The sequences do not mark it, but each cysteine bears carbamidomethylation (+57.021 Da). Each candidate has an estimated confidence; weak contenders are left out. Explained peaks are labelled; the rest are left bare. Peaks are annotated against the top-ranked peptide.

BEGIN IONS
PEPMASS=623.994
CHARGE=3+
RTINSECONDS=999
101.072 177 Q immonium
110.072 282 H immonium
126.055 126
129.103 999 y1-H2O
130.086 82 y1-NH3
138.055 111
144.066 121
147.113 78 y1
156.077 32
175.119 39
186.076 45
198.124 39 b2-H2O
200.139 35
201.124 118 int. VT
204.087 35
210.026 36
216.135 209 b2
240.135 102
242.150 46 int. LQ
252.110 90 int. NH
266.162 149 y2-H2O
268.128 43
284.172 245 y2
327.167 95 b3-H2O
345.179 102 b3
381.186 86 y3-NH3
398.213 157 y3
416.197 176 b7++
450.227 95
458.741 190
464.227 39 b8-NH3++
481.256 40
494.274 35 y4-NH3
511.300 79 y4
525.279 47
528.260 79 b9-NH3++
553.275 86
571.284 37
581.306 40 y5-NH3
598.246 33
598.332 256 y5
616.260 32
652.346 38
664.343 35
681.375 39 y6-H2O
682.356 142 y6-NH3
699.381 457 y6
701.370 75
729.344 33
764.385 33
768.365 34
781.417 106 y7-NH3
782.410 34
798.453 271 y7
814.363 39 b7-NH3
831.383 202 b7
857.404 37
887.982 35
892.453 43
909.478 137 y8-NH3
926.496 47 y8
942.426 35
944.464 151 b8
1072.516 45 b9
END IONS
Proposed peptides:
#1 SKEKENDLQVTSLNHK | confident
Modifications: none; Species: Homo sapiens

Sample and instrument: The sample was taken from Homo sapiens. Experimental condition: material: ejaculated spermatozoa. The digesting enzyme was trypsin. Precursors were fragmented using HCD.